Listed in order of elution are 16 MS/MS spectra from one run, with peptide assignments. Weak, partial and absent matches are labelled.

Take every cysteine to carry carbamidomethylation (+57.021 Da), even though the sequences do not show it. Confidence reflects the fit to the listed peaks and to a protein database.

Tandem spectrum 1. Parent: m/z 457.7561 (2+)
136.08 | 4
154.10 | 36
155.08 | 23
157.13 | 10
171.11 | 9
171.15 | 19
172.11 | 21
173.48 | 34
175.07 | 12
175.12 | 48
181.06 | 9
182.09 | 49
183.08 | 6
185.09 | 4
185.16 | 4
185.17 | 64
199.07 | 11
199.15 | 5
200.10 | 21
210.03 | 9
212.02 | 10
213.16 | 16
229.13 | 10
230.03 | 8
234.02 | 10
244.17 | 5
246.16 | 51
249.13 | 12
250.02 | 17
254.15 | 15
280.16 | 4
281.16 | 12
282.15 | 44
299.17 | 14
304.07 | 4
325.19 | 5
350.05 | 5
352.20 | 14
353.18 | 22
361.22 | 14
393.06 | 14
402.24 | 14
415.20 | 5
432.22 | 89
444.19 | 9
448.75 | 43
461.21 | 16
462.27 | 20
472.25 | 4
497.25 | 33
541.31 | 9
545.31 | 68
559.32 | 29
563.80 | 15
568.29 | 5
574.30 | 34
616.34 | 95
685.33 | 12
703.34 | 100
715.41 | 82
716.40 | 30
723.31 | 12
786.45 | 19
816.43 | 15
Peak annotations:
int. AV 171.11
a(2) 172.11
y(1) 175.12
b(2)-18 182.09
b(2)-17 183.08
b(2) 200.10
y(2)-17 229.13
y(2) 246.16
b(3)-18 281.16
b(3)-17 282.15
b(3) 299.17
b(4)-18 352.20
b(4)-17 353.18
y(4)-17 415.20
y(4) 432.22
prec-18(2+) 448.75
y(5) 545.31
y(6) 616.34
y(7) 715.41
y(8) 786.45
Plausible peptides:
- QAVALGEAR [near certain]
Explained intensity: 49%
Protein's organism: Nitratidesulfovibrio vulgaris
Measured neutral mass: 913.498 Da
Apparently also in the isolation window: VIEINGDR (2+), giving b(2) 213.16, y(4) 461.21, y(5) 574.30, y(6) 703.34, y(7) 816.43

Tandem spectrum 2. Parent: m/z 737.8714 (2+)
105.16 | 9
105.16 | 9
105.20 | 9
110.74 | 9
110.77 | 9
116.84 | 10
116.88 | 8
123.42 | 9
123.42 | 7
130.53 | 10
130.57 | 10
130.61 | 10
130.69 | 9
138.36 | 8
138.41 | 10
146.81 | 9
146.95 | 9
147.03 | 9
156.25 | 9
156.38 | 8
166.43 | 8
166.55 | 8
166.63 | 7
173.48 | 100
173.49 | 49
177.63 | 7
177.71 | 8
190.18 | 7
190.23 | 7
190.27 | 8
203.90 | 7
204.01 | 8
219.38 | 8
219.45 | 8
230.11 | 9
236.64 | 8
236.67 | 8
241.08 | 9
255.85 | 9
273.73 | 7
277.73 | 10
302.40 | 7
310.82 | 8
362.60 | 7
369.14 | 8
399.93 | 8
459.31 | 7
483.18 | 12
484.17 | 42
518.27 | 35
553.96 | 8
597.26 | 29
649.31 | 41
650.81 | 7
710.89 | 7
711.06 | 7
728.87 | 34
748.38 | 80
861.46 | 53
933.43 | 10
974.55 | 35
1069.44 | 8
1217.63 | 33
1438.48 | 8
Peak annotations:
a(2) 230.11
b(2)-17 241.08
b(4)-17 369.14
b(5)-18 483.18
b(5)-17 484.17
y(5) 518.27
b(6)-17 597.26
y(6) 649.31
prec-18(2+) 728.87
y(7) 748.38
y(8) 861.46
y(9) 974.55
y(12) 1217.63
Plausible peptides:
- QEGADLIVMGANTR [very likely]
Explained intensity: 43%
Protein's organism: Nitratidesulfovibrio vulgaris
Measured neutral mass: 1473.728 Da

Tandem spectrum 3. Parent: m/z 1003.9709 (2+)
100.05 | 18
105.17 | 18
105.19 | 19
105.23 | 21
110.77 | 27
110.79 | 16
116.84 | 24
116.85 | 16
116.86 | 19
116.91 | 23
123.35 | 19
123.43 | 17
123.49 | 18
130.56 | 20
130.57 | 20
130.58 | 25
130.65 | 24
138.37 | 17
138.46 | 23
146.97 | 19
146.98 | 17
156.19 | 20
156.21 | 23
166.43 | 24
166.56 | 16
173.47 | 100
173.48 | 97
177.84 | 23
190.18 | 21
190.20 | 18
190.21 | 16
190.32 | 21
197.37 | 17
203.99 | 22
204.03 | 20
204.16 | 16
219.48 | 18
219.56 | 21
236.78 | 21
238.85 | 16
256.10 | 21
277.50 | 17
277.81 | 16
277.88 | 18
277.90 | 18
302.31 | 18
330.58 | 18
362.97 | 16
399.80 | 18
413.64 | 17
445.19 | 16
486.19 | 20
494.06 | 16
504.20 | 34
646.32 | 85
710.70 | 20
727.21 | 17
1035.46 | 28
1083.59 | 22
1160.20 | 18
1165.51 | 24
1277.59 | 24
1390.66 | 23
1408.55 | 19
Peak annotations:
b(5)-18 486.19
b(5) 504.20
y(6) 646.32
y(9) 1035.46
y(11) 1277.59
y(12) 1390.66
Plausible peptides:
- SEDTAILLEQCTPGSETR [very likely]
Explained intensity: 14%
Protein's organism: Nitratidesulfovibrio vulgaris
Measured neutral mass: 2005.927 Da

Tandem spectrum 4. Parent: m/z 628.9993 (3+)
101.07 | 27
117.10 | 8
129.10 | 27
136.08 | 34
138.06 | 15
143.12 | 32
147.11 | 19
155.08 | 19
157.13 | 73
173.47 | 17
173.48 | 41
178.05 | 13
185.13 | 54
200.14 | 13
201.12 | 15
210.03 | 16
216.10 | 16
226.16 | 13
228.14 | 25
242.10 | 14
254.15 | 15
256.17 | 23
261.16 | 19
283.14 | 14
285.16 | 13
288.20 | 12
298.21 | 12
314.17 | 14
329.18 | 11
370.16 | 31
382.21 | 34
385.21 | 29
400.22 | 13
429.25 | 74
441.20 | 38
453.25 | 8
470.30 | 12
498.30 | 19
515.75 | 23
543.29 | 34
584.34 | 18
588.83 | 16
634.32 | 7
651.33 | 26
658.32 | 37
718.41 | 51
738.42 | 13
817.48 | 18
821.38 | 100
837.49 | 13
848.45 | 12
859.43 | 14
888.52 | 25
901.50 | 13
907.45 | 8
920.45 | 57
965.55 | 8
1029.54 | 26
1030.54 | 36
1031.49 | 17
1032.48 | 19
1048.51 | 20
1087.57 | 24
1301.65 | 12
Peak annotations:
imm. Q 101.07
y(1)-18 129.10
imm. Y 136.08
y(1) 147.11
int. PG 155.08
a(2) 157.13
b(2) 185.13
int. VQ-28 200.14
int. LS 201.12
int. SQ 216.10
int. VQ 228.14
int. PGV 254.15
int. PGQ 283.14
int. GVQ 285.16
b(3) 298.21
int. LSQ 329.18
int. PGVQ 382.21
int. LSQA 400.22
y(4) 429.25
y(9)-18(2+) 515.75
y(5) 543.29
b(6) 584.34
y(12)(2+) 651.33
y(6) 658.32
b(8) 738.42
y(7) 821.38
b(9) 837.49
y(8) 920.45
b(10) 965.55
y(9)-17 1031.49
y(9)-17 isotope 1032.48
y(9) 1048.51
y(12) 1301.65
Plausible peptides:
- AILSQAPGVQVYDNPGQK [near certain]
Explained intensity: 59%
Protein's organism: Nitratidesulfovibrio vulgaris
Measured neutral mass: 1883.976 Da

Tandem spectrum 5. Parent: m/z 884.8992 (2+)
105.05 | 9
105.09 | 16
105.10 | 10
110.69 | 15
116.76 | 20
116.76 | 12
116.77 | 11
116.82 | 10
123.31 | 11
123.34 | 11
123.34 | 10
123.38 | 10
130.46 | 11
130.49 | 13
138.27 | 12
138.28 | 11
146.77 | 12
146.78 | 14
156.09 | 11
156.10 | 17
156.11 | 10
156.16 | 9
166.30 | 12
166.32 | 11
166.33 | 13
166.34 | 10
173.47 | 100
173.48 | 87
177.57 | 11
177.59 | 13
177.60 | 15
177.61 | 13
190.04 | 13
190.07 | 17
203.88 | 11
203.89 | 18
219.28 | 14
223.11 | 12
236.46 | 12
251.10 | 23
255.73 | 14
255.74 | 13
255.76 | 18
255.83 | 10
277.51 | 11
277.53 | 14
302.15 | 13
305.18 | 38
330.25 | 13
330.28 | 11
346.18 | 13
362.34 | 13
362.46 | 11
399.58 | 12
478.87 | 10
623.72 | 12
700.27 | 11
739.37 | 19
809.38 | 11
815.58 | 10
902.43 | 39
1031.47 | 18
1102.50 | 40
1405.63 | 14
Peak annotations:
a(2) 223.11
b(2) 251.10
y(3) 305.18
b(3)-18 346.18
y(7) 739.37
y(8) 902.43
y(9) 1031.47
y(10) 1102.50
y(13) 1405.63
Plausible peptides:
- YSISDTAEYGDYVTGK [very likely]
Explained intensity: 20%
Protein's organism: Nitratidesulfovibrio vulgaris
Measured neutral mass: 1767.784 Da

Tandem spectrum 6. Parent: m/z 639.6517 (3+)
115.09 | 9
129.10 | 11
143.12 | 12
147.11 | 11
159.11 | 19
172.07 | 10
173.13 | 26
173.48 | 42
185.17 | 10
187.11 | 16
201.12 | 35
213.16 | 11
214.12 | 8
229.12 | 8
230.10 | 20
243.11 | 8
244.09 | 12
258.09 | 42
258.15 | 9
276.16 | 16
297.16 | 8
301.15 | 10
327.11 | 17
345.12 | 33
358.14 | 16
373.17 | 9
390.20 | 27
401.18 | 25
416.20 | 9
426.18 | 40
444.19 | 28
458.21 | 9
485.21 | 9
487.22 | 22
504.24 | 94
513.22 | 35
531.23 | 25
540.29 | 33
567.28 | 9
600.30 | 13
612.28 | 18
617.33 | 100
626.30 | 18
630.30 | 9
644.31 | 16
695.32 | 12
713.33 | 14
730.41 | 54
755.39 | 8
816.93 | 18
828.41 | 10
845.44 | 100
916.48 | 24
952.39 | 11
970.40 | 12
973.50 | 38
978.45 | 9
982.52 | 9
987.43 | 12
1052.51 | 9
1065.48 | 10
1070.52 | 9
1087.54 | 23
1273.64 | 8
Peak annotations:
y(1)-18 129.10
y(1) 147.11
int. SV-28 159.11
int. NG 172.07
a(2) 173.13
int. SV 187.11
b(2) 201.12
int. VN 214.12
int. DL 229.12
int. PC-28 230.10
int. NGA 243.11
int. NE 244.09
int. PC 258.09
y(2)-18 258.15
y(2) 276.16
int. SVN 301.15
int. SPC-18 327.11
int. SPC 345.12
int. NNE 358.14
y(3)-17 373.17
y(3) 390.20
int. PCSV 444.19
b(4) 458.21
y(4)-17 487.22
y(4) 504.24
int. PCSVS 531.23
y(5)-17 600.30
y(5) 617.33
b(6)-18 626.30
int. PCSVSV 630.30
b(6) 644.31
b(7)-18 713.33
y(6) 730.41
y(7)-17 828.41
y(7) 845.44
y(8) 916.48
y(9) 973.50
y(10)-17 1070.52
y(10) 1087.54
y(12) 1273.64
Plausible peptides:
- LSPCSVSVNGADLLNNEK [near certain]
Explained intensity: 72%
Protein's organism: Nitratidesulfovibrio vulgaris
Measured neutral mass: 1915.933 Da

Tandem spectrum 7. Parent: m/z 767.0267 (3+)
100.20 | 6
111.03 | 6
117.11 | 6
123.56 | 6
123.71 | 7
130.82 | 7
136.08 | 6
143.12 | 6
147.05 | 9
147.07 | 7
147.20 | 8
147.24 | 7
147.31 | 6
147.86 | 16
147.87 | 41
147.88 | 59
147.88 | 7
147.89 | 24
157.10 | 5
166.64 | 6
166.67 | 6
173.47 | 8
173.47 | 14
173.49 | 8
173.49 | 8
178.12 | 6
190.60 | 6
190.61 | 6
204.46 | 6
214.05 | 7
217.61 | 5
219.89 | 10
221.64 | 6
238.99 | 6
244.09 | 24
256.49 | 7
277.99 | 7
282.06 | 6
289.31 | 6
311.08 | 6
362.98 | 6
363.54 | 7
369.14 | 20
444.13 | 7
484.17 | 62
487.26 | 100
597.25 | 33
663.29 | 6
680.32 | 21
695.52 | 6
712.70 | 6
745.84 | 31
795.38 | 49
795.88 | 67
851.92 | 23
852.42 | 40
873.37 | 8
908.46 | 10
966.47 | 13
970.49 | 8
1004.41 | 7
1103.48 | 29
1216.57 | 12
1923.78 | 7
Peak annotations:
int. GAD 244.09
b(4) 369.14
b(5) 484.17
y(5) 487.26
b(6) 597.25
y(13)(2+) 680.32
y(14)(2+) 745.84
y(15)(2+) 795.38
y(15)(2+) isotope 795.88
y(16)(2+) 851.92
y(16)(2+) isotope 852.42
y(17)(2+) 908.46
Plausible peptides:
- [-17.0265]-QEGADLIVMGANTREEDPGASR [very likely]
Explained intensity: 49%
Protein's organism: Nitratidesulfovibrio vulgaris
Measured neutral mass: 2298.058 Da

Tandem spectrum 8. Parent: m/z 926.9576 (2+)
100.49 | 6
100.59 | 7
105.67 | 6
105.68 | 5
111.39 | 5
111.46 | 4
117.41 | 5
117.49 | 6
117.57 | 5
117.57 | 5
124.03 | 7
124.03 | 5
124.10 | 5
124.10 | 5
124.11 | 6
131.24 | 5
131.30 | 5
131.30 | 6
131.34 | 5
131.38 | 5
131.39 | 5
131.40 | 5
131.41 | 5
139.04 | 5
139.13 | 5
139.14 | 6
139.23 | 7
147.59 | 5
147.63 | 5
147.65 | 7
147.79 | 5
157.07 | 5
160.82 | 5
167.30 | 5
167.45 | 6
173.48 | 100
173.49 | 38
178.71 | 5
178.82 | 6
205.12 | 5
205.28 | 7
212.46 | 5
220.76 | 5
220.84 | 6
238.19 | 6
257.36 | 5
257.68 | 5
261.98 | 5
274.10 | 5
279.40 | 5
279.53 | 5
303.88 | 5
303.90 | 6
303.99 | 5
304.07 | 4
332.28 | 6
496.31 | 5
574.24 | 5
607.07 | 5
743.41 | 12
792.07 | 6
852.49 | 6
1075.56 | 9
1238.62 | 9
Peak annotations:
y(7) 743.41
y(10) 1075.56
y(11) 1238.62
Plausible peptides:
- ELTGDVYFGQPAGIETR [toss-up]
Measured neutral mass: 1851.901 Da

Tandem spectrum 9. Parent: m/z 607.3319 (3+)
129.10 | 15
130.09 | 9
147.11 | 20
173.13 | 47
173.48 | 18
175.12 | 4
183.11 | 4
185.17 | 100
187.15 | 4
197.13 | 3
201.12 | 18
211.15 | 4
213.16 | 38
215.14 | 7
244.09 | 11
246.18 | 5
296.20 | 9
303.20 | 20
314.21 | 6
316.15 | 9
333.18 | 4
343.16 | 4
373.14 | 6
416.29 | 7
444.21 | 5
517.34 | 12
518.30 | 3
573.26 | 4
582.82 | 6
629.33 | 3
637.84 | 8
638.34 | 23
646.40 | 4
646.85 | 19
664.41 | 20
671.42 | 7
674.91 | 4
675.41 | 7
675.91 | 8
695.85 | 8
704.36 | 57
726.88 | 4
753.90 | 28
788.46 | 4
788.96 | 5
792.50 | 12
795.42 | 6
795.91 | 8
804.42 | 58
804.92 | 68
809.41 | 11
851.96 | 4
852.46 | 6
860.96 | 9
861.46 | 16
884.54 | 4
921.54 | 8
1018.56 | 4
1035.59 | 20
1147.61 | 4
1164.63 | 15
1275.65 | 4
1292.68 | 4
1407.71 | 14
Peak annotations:
y(1)-18 129.10
y(1)-17 130.09
y(1) 147.11
int. TV-28 173.13
int. TV-18 183.11
a(2) 185.17
int. LT-28 187.15
int. LT-18 197.13
int. TV 201.12
b(2) 213.16
int. LT 215.14
int. DQ 244.09
y(2) 246.18
b(3)-18 296.20
y(3) 303.20
b(3) 314.21
int. TVD 316.15
int. VDQ 343.16
int. DQE 373.14
y(4) 416.29
int. TVDQ 444.21
y(5) 517.34
y(9)(2+) 518.30
y(10)(2+) 582.82
y(11)-18(2+) 637.84
y(6)-18 646.40
y(11)(2+) 646.85
y(6) 664.41
y(12)-17(2+) 695.85
y(12)(2+) 704.36
y(13)(2+) 753.90
y(7) 792.50
y(14)-18(2+) 795.42
y(14)-17(2+) 795.91
y(14)(2+) 804.42
y(14)(2+) isotope 804.92
y(15)-18(2+) 851.96
y(15)-18(2+) isotope 852.46
y(15)(2+) 860.96
y(15)(2+) isotope 861.46
y(8) 921.54
y(9)-17 1018.56
y(9) 1035.59
y(10)-17 1147.61
y(10) 1164.63
y(11)-17 1275.65
y(11) 1292.68
y(12) 1407.71
Plausible peptides:
- VLTVDQENEKFTLGVK [near certain]
Explained intensity: 87%
Protein's organism: Nitratidesulfovibrio vulgaris
Measured neutral mass: 1818.974 Da

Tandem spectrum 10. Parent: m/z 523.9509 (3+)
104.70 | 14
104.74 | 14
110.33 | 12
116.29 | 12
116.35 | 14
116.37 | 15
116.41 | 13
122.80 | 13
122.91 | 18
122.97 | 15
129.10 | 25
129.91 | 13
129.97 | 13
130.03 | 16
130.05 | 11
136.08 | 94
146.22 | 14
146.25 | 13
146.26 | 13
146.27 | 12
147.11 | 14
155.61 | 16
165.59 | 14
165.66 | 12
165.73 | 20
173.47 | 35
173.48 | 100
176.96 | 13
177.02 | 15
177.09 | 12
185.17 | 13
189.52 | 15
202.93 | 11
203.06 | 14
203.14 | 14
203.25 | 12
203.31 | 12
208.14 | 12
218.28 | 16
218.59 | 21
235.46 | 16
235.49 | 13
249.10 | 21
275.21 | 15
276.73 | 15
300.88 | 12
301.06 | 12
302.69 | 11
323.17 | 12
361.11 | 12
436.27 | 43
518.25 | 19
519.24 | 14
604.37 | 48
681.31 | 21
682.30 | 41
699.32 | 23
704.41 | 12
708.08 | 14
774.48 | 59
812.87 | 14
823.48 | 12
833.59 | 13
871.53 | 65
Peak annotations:
y(1)-18 129.10
imm. Y 136.08
y(1) 147.11
b(2)-17 249.10
y(2) 275.21
y(5)(2+) 302.69
y(8)(2+) 436.27
b(5)-18 518.25
b(5)-17 519.24
y(5) 604.37
b(6)-18 681.31
b(6)-17 682.30
b(6) 699.32
y(7) 774.48
y(8) 871.53
Plausible peptides:
- QHVGNYPGITVEKK [very likely]
Explained intensity: 40%
Protein's organism: Nitratidesulfovibrio vulgaris
Measured neutral mass: 1568.831 Da

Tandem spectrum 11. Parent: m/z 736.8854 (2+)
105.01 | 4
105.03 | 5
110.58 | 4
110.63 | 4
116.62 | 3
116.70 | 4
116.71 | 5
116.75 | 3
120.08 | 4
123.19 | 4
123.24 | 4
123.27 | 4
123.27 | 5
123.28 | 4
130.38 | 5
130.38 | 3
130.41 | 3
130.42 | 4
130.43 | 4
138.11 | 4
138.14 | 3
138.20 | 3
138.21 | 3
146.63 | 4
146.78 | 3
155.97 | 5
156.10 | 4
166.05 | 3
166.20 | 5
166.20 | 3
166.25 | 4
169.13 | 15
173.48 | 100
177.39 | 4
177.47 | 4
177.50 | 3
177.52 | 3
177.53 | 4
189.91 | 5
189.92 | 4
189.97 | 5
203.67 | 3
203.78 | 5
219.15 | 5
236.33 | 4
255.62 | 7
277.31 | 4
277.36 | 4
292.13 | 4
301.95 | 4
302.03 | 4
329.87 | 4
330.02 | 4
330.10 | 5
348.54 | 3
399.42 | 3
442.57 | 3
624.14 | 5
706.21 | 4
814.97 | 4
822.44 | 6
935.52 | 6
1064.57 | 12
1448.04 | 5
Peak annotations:
imm. F 120.08
b(3)-18 292.13
y(7) 822.44
y(8) 935.52
y(9) 1064.57
Plausible peptides:
- [-17.0265]-QTPVELDFVQVSK [very likely]
Explained intensity: 8%
Protein's organism: Nitratidesulfovibrio vulgaris
Measured neutral mass: 1471.756 Da

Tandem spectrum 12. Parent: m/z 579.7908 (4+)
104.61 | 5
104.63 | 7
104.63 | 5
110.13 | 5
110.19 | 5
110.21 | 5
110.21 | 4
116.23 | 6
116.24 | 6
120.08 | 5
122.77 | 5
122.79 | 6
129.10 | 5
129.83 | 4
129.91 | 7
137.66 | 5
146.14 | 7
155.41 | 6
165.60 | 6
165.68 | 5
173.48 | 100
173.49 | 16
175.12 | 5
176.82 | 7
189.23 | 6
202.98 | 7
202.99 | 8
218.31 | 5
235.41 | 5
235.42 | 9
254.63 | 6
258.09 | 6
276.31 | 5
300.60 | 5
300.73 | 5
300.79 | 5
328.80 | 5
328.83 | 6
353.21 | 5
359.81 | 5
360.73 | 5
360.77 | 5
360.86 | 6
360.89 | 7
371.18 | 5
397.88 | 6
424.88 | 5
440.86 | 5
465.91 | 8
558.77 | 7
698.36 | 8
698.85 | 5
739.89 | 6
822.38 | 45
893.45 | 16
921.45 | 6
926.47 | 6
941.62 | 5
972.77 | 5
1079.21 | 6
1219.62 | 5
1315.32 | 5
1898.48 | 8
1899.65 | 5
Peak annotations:
y(1)-18 129.10
y(13)(3+) 465.91
y(13)(2+) 698.36
b(8) 822.38
a(9) 893.45
b(9) 921.45
y(9) 926.47
Plausible peptides:
- RTYTEGGGVPCLVAVHQDATGK [toss-up]
Measured neutral mass: 2315.134 Da

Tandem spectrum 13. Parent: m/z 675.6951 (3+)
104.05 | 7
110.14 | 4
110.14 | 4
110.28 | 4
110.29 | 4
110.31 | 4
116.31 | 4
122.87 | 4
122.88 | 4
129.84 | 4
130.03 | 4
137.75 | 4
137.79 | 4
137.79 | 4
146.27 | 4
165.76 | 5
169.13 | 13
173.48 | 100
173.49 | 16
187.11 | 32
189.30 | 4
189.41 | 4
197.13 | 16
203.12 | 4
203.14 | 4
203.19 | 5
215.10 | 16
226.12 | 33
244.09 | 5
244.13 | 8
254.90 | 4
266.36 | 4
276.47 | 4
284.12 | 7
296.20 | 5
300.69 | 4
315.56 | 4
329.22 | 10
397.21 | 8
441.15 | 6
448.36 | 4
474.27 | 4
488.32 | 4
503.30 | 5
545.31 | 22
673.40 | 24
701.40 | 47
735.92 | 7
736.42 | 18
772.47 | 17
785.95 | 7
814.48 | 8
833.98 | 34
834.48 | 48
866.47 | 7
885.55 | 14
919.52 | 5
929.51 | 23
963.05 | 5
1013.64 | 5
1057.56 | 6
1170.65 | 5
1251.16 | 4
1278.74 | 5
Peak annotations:
imm. M 104.05
a(2) 187.11
b(2) 215.10
int. PDA 284.12
int. PDAL 397.21
y(4) 474.27
y(5) 545.31
y(7) 701.40
y(8) 814.48
y(9) 929.51
y(10) 1057.56
y(11) 1170.65
Plausible peptides:
- DVMPDALILQDLGVAEVAR [very likely]
Explained intensity: 26%
Protein's organism: Nitratidesulfovibrio vulgaris
Measured neutral mass: 2024.063 Da
Apparently also in the isolation window: VSGLPVVENDKLVGILTNR (3+), giving b(3) 244.13, y(4) 503.30, y(6) 673.40, y(7) 772.47, y(8) 885.55

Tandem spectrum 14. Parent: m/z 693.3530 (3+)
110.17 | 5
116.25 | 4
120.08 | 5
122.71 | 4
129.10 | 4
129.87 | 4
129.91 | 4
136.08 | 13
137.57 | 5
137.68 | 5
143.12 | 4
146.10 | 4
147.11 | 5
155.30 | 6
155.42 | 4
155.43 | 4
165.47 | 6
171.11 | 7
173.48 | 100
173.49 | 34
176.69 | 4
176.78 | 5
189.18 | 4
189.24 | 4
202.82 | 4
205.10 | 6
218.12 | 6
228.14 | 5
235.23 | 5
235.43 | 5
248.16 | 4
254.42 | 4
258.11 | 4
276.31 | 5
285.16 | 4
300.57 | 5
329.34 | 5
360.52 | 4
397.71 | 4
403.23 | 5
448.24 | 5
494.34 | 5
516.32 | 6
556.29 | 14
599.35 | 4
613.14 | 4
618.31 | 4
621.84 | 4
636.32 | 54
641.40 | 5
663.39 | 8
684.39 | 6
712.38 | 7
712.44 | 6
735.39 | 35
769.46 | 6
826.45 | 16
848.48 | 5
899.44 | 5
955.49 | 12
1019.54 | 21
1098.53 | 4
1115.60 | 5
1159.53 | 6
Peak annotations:
y(1)-18 129.10
y(1) 147.11
y(2) 248.16
int. LGN 285.16
y(4) 448.24
y(6)-18 618.31
y(12)-18(2+) 621.84
y(6) 636.32
y(7) 735.39
y(8) 848.48
y(10) 1019.54
b(11)-18 1098.53
y(11)-17 1115.60
Plausible peptides:
- GSLNDMVTQLGNLVSTAETK [very likely]
Explained intensity: 27%
Protein's organism: Nitratidesulfovibrio vulgaris
Measured neutral mass: 2077.037 Da

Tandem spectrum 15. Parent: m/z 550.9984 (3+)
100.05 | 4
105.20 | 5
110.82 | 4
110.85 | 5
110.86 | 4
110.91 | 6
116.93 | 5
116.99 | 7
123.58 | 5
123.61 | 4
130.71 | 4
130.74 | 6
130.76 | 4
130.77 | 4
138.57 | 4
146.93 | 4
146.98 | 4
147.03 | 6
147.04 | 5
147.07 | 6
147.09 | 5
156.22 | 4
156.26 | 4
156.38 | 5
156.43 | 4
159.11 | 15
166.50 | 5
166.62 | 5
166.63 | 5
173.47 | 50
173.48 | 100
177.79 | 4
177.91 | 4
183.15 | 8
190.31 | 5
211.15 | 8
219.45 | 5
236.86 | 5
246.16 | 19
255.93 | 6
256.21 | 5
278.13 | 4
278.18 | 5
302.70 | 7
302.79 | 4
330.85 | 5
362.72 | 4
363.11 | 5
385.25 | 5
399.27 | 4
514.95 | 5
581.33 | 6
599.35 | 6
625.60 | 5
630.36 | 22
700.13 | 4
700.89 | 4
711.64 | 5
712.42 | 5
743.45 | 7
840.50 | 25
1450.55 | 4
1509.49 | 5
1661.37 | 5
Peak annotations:
a(2) 159.11
y(2) 246.16
b(6)-18 581.33
b(6) 599.35
y(6) 630.36
b(7) 712.42
y(7) 743.45
y(8) 840.50
Plausible peptides:
- SVLEGIIVPLAVVDAR [very likely]
Explained intensity: 20%
Protein's organism: Nitratidesulfovibrio vulgaris
Measured neutral mass: 1649.973 Da

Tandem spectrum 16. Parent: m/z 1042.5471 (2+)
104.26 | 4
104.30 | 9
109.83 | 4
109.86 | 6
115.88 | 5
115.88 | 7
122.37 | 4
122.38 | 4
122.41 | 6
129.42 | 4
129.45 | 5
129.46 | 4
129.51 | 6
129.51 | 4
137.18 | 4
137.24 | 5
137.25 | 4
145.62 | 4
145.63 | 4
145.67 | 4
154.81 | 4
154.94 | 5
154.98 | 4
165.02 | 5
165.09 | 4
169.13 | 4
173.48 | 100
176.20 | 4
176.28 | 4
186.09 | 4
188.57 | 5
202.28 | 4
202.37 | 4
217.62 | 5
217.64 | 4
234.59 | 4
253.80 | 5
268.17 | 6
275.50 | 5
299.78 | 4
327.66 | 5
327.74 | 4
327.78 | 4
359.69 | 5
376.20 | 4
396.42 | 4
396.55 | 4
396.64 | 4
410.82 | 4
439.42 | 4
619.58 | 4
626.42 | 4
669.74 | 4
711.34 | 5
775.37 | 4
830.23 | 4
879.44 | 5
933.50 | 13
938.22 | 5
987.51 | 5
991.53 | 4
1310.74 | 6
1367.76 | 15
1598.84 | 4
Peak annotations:
y(18)(2+) 933.50
y(9) 987.51
y(12) 1310.74
y(13) 1367.76
y(15) 1598.84
Plausible peptides:
- FAPVACAGPLLAAELDALER [very likely]
Explained intensity: 11%
Protein's organism: Nitratidesulfovibrio vulgaris
Measured neutral mass: 2083.080 Da

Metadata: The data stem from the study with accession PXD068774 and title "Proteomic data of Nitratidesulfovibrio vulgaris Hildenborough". In terms of species, the sample is from Nitratidesulfovibrio vulgaris str. Hildenborough. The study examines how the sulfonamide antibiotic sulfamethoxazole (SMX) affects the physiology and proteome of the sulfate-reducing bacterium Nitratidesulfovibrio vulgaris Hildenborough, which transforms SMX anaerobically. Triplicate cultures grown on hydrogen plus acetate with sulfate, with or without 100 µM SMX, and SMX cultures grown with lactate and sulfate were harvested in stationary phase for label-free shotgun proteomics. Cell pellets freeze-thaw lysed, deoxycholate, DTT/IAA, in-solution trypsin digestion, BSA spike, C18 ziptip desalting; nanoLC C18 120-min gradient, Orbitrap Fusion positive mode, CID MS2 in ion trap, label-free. Sample conditions: strain: Hildenborough DSM 644; material: whole cell pellet; treatment: no sulfamethoxazole; dose: 0 µM; medium: hydrogen, acetate, sulfate; time: day 31, late stationary phase; extract: tryptic digest of crude extract. The proteins underwent trypsin digestion. Mass spectrometer: Orbitrap Fusion. Fragmentation method: HCD.